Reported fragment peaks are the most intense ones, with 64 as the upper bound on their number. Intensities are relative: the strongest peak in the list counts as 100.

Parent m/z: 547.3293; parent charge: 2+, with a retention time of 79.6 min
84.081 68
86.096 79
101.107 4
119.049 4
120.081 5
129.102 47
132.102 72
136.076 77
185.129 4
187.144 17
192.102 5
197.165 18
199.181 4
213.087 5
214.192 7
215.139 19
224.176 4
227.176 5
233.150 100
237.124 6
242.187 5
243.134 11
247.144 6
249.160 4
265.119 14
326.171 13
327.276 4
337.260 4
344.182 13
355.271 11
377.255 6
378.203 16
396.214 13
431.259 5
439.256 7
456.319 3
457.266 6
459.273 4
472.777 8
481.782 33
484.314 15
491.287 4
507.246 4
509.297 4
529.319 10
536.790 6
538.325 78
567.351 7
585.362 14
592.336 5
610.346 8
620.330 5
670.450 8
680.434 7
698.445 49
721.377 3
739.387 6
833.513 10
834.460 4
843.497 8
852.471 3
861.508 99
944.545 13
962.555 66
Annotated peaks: 132.102 (y_1 +L) | 233.150 (y_2 +T) | 396.214 (y_3 +Y) | 509.297 (y_4 +L) | 610.346 (y_5 +T) | 739.387 (y_6 +E) | 852.471 (y_7 +L) | 242.187 (b_2 +KI) | 355.271 (b_3 +L) | 484.314 (b_4 +E) | 585.362 (b_5 +T) | 698.445 (b_6 +L) | 861.508 (b_7 +Y) | 431.259 (b_7++) | 962.555 (b_8 +T) | 481.782 (b_8++) | 215.139 (y_2-H2O) | 378.203 (y_3-H2O) | 491.287 (y_4-H2O) | 592.336 (y_5-H2O) | 721.377 (y_6-H2O) | 834.460 (y_7-H2O) | 224.176 (b_2-H2O) | 337.260 (b_3-H2O) | 567.351 (b_5-H2O) | 680.434 (b_6-H2O) | 843.497 (b_7-H2O) | 944.545 (b_8-H2O) | 472.777 (b_8-H2O++) | 101.107 (a_1) | 214.192 (a_2) | 327.276 (a_3) | 456.319 (a_4) | 670.450 (a_6) | 833.513 (a_7) | 538.325 (parent-H2O++) | 199.181 (int IL-CO) | 227.176 (int IL) | 237.124 (int YT-CO) | 243.134 (int LE) | 265.119 (int YT) | 326.171 (int LET-H2O) | 344.182 (int LET) | 457.266 (int ILET) | 507.246 (int ETLY) | 84.081 (immonium K-NH3) | 86.096 (immonium L/I) | 136.076 (immonium Y)
Candidate: KILETLYTL
Confidence: firm, 99%
Mods: none; Calculated monoisotopic mass: 1092.6431 Da; Mass error: +0.9 ppm; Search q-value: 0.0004; Protein: FHF complex subunit HOOK interacting protein 2A (FHIP2A, Q5W0V3); Residues: 86-94; Protein's organism: Homo sapiens; Residues whose order the peaks leave open: K1-I2

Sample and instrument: Derived from Homo sapiens. The sample: run type: fraction series; strain: SK-N-MC expressing HLA-A*02:01; material: cells; health: Ewing sarcoma; treatment: interferon gamma; dose: 100 IU/mL; time: 24 h; extract: HLA class I peptides (bb7.2 immunoprecipitation); fraction: 8. Prep note: protease digestion skipped. Fragment spectra were generated by HCD and measured on Orbitrap Fusion.